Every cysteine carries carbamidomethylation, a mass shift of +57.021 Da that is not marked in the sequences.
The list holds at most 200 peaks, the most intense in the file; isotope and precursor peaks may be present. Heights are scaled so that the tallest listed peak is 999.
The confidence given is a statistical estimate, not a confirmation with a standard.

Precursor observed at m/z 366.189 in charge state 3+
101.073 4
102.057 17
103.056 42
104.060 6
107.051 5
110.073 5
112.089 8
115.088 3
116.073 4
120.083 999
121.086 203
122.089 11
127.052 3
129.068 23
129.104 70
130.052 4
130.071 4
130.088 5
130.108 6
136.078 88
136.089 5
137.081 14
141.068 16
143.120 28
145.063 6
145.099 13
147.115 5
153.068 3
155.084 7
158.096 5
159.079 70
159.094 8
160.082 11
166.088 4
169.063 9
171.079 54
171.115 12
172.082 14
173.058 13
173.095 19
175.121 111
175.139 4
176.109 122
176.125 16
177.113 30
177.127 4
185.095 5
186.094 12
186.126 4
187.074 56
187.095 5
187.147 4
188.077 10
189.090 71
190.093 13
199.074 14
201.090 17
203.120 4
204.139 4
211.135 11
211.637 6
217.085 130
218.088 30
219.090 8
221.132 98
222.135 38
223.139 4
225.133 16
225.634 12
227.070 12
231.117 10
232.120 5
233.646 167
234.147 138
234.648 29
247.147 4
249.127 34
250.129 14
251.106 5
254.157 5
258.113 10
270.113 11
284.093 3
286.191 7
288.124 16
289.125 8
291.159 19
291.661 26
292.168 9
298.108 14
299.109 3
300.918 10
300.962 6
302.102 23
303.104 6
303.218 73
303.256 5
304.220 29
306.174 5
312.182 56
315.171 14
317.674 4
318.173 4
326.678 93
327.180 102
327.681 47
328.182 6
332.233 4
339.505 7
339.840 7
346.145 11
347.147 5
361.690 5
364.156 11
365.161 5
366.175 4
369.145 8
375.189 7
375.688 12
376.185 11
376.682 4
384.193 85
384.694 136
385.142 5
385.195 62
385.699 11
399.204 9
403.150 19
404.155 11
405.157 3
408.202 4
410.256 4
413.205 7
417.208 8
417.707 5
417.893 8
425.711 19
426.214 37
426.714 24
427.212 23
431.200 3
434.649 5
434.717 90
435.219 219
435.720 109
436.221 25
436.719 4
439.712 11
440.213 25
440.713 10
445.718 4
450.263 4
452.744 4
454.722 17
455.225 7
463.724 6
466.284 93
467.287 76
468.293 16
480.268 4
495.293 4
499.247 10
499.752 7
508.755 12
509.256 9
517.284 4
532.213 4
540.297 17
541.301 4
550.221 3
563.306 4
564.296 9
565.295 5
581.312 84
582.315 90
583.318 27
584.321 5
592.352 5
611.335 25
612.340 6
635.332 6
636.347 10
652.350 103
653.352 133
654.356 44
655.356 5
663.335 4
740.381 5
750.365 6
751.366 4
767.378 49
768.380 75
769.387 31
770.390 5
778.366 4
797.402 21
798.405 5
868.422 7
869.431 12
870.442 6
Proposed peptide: VAEGEALDHR, probability 0.90
Cleavages seen: 8 of 9; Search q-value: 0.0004
Assigned peaks: {"175.121": "y1", "312.182": "y2", "540.297": "y4", "611.335": "y5", "306.174": "y5 2+", "740.381": "y6", "797.402": "y7", "399.204": "y7 2+", "463.724": "y8 2+", "499.247": "y9 2+", "171.115": "b2", "158.096": "y1-NH3", "361.690": "y6-H2O 2+", "454.722": "y8-H2O 2+", "143.120": "a2", "102.057": "Imm-E", "110.073": "Imm-H", "112.089": "Imm-R-NH3", "176.125": "y1 isotope", "177.127": "y1 2nd isotope", "455.225": "y8-H2O 2+ isotope", "499.752": "y9 2+ isotope", "541.301": "y4 isotope", "612.340": "y5 isotope", "798.405": "y7 isotope"}

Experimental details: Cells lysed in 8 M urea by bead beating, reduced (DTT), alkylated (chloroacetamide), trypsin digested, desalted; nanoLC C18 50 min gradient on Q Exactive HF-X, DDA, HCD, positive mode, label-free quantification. Recorded for this sample: material: bacterial cells; medium: meat simulation medium; time: exponential growth phase. Enzyme used for proteolysis: trypsin. Instrument and fragmentation method: Q Exactive HF-X, HCD.